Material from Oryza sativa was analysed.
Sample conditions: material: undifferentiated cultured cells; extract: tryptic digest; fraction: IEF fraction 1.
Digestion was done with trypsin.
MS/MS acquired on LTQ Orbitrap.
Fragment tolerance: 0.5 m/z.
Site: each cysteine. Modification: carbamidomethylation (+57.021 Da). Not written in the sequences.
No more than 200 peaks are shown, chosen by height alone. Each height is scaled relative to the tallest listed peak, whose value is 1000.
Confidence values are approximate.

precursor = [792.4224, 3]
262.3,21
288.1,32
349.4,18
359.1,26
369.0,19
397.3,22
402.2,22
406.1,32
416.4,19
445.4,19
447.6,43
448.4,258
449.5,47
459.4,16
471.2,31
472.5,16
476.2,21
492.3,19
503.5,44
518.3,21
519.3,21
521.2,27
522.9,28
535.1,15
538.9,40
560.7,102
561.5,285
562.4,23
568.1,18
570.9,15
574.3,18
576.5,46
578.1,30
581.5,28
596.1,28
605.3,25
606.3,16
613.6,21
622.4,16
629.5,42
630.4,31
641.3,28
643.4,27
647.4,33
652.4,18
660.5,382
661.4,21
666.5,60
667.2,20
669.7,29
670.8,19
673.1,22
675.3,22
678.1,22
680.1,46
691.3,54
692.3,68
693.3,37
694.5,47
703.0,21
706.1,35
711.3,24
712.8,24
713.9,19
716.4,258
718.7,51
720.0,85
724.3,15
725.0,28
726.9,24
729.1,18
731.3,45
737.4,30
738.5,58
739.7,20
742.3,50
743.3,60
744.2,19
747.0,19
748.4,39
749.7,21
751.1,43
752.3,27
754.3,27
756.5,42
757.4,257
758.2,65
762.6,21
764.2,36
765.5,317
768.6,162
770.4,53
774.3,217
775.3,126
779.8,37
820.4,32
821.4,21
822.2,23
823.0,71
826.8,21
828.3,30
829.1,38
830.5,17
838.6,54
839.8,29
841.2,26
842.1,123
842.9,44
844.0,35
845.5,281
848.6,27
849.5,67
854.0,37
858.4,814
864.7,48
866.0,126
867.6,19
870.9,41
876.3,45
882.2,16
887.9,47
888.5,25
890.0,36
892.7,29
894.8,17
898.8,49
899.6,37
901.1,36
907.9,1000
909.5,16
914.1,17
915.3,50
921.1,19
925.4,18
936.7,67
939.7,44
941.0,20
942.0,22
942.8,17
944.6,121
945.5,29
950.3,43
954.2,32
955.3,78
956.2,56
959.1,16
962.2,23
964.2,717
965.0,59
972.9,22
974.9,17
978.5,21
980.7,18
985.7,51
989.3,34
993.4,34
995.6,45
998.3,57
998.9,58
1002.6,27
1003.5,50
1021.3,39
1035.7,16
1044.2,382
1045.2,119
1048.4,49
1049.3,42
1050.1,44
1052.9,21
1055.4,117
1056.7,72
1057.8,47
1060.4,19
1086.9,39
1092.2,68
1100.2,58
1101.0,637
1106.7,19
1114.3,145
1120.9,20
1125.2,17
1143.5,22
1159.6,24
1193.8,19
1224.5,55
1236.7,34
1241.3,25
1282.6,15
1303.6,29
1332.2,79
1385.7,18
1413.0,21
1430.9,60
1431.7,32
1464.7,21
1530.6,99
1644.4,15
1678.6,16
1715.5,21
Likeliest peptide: LYEGLADQLTDIVVNAVLCIR
Estimated probability: 85%
Formula: C105H175N27O33S; Monoisotopic mass: 2374.2566 Da; Mass error: -4.7 ppm; Share of listed intensity explained: 42%; Backbone bonds with an ion: 9 of 20; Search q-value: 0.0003; Source protein: Chaperonin (Os05g0147400, B9FMF5); Neutral mass: 2374.245 Da
Fragment assignments:
y3: 448.4
y4: 561.5
y5: 660.5
y7: 845.5
y8: 944.6
b5: 576.5
b6: 647.4
b9: 1003.5
b13^2: 716.4
b14: 1530.6
b14^2: 765.5
b16^2: 858.4
b17^2: 907.9
b18^2: 964.2
b20^2: 1101.0
y3 isotope: 449.5
y4 isotope: 562.4
y5 isotope: 661.4
y8 isotope: 945.5